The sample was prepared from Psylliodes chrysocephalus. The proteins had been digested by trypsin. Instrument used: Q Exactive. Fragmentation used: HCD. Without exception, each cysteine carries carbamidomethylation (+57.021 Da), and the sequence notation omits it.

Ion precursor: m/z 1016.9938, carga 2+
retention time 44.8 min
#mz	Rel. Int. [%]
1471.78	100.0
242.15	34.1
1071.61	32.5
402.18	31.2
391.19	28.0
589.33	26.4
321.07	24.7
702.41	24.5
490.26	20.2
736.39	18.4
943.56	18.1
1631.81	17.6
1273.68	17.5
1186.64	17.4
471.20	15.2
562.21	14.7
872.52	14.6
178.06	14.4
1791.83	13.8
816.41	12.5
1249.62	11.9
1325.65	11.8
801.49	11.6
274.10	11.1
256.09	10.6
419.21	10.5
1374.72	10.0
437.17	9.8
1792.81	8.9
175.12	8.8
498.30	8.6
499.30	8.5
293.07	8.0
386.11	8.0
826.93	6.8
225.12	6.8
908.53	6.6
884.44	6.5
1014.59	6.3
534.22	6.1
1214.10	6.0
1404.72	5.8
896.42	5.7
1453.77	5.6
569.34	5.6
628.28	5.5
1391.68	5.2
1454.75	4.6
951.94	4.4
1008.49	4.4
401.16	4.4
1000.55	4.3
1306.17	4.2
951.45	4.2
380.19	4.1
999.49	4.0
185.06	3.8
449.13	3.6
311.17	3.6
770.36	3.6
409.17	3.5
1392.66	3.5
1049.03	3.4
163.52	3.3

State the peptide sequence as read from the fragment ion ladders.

The precursor is at m/z 1016.9938, its charge is 2+, and its neutral mass is 2031.973 Da.

y fragments, read from the C-terminus, starting with one water and one proton (19.018):
y1 175.12: +156.10 = R
y3 391.19: +216.07 = a gap (could be D + T, or E + S, in either order)
y4 490.26: +99.07 = V
y5 589.33: +99.07 = V
y6 702.41: +113.08 = L/I
y7 801.49: +99.08 = V
y8 872.52: +71.03 = A
y9 943.56: +71.04 = A
y10 1014.59: +71.03 = A
y11 1071.61: +57.02 = G
y12 1186.64: +115.03 = D
y13 1273.68: +87.04 = S
y14 1374.72: +101.04 = T
y15 1471.78: +97.06 = P
y16 1631.81: +160.03 = C(+57.02)
y17 1791.83: +160.02 = C(+57.02)
Last y ion to MH+: 241.15 = a gap (could be L/I + Q, in either order)

In the b series, reading runs from the N-terminus and begins at a proton (1.007):
b2 242.15: +241.14 = a gap (could be L/I + Q, in either order)
b3 402.18: +160.03 = C(+57.02)
b4 562.21: +160.03 = C(+57.02)

Together the steps give {241.14}CCPTSDGAAAVLVV{216.07}R, with each open stretch written as its mass. Read L as L or I.

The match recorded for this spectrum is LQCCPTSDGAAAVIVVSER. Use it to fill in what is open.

LQ accounts for the 241.14 gap (calc. 241.143).
SE accounts for the 216.07 gap (calc. 216.075).
The whole peptide comes to 2031.972 Da, against 2031.973 measured.

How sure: almost certain
Fragment assignments: 175.12 (y1) | 225.12 (b2-17) | 242.15 (b2) | 293.07 (CC-28 internal) | 321.07 (CC internal) | 391.19 (y3) | 401.16 (PTSD internal) | 402.18 (b3) | 449.13 (QCC internal) | 490.26 (y4) | 534.22 (a4) | 562.21 (b4) | 589.33 (y5) | 702.41 (y6) | 736.39 (y15(2+)) | 801.49 (y7) | 816.41 (y16(2+)) | 872.52 (y8) | 896.42 (y17(2+)) | 943.56 (y9) | 951.45 (y18-18(2+)) | 951.94 (y18-17(2+)) | 1014.59 (y10) | 1071.61 (y11) | 1186.64 (y12) | 1273.68 (y13) | 1374.72 (y14) | 1453.77 (y15-18) | 1454.75 (y15-17) | 1471.78 (y15) | 1631.81 (y16) | 1791.83 (y17)